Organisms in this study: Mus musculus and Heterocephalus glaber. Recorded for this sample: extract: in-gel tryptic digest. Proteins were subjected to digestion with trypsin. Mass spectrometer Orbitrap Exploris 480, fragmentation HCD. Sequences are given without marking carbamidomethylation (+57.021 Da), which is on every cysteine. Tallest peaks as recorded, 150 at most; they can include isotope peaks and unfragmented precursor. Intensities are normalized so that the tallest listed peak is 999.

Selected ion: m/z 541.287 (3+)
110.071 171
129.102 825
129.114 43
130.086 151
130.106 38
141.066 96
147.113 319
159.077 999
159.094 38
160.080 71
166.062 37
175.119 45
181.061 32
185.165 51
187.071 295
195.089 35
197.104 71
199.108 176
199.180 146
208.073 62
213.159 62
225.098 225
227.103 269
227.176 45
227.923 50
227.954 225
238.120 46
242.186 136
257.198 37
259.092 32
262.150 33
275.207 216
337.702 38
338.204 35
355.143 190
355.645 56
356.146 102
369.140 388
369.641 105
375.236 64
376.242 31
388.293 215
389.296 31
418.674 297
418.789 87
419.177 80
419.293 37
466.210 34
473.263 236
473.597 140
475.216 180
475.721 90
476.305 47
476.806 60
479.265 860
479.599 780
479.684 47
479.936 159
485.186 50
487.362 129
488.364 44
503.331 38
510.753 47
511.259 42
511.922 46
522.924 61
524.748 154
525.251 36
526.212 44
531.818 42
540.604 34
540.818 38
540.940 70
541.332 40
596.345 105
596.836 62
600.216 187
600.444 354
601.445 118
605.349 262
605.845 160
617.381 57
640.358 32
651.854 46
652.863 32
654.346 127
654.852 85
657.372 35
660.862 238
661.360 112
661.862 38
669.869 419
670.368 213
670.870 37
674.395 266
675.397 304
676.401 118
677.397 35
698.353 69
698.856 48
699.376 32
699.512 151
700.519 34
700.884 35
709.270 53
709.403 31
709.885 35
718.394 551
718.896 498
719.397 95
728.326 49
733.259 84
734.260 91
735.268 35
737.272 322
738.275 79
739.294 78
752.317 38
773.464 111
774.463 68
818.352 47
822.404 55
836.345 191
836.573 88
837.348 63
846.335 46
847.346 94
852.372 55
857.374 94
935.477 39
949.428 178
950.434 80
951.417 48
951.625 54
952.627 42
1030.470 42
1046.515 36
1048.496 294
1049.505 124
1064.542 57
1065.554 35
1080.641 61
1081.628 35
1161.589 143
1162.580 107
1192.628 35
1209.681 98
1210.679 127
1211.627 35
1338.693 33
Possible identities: {"DAPEEEDHVLVLKK": "99%"}
Intensity explained: 54%
Cleavages seen: 12 of 13
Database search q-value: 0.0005
Taxon: Heterocephalus glaber
Fragment matches:
y1	147.113
y2	275.207
y3	388.293
y4	487.362
y5	600.444
y6	699.512
y7	836.573
y7++	418.789
y8++	476.305
y9	1080.641
y10	1209.681
y10++	605.349
y11++	669.869
y12++	718.394
y12+++	479.265
b2	187.071
y1-H2O	129.102
y1-NH3	130.086
y2-H2O	257.198
y9-H2O++	531.818
y10-H2O++	596.345
y10-NH3++	596.836
y11-H2O++	660.862
y12-NH3++	709.885
a2	159.077
internal PEE	356.146
internal PEEE	485.186
internal PEEED	600.216
internal PEEEDH	737.272
immonium H	110.071
y1-H2O M+1	130.106
a2 M+1	160.080
y3 M+1	389.296
y7++ M+1	419.293
y12+++ M+1	479.599
y12+++ M+2	479.936
y4 M+1	488.364
y5 M+1	601.445
y10++ M+1	605.845
y11-H2O++ M+1	661.360
y11-H2O++ M+2	661.862
y11++ M+1	670.368
y11++ M+2	670.870
y6 M+1	700.519
y12++ M+1	718.896
y12++ M+2	719.397
internal PEEEDH M+1	738.275
y10 M+1	1210.679